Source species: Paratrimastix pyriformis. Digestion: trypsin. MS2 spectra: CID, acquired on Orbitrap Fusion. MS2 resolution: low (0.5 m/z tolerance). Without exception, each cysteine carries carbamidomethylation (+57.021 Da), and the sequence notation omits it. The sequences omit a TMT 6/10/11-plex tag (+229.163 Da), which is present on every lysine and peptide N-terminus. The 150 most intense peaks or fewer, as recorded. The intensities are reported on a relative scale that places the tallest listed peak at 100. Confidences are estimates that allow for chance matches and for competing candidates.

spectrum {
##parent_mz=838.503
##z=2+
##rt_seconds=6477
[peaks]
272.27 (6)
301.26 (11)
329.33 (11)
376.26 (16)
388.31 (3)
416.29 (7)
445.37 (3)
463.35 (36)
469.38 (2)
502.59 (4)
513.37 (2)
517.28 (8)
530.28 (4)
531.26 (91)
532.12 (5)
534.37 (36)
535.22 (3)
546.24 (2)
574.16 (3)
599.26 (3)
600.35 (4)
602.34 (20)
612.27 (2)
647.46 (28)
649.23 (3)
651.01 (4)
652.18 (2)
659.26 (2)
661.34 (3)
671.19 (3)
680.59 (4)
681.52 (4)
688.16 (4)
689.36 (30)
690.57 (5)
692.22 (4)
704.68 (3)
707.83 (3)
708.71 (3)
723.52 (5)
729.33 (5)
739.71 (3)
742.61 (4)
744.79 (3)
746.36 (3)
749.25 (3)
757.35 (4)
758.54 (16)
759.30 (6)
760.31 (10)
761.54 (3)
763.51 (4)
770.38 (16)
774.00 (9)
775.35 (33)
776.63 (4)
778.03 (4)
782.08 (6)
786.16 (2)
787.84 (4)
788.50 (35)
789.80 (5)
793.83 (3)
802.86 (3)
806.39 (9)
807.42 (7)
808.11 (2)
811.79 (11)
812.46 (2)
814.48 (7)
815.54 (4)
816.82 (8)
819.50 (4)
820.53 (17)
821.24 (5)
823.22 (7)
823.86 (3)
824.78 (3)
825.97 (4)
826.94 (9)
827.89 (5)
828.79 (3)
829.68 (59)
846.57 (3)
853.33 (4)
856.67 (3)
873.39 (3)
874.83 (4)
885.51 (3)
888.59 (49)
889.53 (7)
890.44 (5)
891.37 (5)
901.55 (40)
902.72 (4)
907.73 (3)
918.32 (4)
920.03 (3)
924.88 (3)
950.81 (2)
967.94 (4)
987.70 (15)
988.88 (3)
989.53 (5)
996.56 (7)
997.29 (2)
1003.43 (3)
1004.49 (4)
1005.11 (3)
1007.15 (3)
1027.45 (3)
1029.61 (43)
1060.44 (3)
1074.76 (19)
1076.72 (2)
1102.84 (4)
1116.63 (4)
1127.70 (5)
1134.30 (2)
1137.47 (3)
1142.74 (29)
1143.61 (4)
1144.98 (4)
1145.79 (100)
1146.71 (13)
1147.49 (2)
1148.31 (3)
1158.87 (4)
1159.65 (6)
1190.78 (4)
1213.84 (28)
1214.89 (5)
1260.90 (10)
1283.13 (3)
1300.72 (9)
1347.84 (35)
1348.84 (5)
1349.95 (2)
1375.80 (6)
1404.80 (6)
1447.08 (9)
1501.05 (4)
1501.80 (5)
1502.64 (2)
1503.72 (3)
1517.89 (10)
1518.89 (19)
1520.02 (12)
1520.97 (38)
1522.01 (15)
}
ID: VSDASVIQLASK
Confidence in the match: confident, 99%
Modified residues: only the fixed ones | Matched intensity: 62% | Bonds covered: 11 of 11 | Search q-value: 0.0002 | Protein: Leucine Rich Repeat family protein (PAPYR_9431, A0ABQ8UD39) | Measured neutral mass: 1674.991 Da | Residues whose order the peaks leave open: none
Assigned peaks: [(376.26, "y1"), (463.35, "y2"), (534.37, "y3"), (647.46, "y4"), (775.35, "y5"), (888.59, "y6"), (987.70, "y7"), (1074.76, "y8"), (1145.79, "y9"), (1260.90, "y10"), (1347.84, "y11"), (329.33, "b1"), (416.29, "b2"), (531.26, "b3"), (602.34, "b4"), (689.36, "b5"), (788.50, "b6"), (901.55, "b7"), (1029.61, "b8"), (1142.74, "b9"), (1213.84, "b10"), (1300.72, "b11"), (517.28, "y3-NH3"), (758.54, "y5-NH3"), (1127.70, "y9-H2O"), (513.37, "b3-H2O"), (770.38, "b6-H2O"), (301.26, "a1"), (388.31, "a2"), (829.68, "parent-H2O++"), (532.12, "b3 M+1"), (535.22, "y3 M+1"), (889.53, "y6 M+1"), (902.72, "b7 M+1"), (988.88, "y7 M+1"), (1143.61, "b9 M+1"), (1146.71, "y9 M+1"), (1214.89, "b10 M+1"), (1348.84, "y11 M+1")]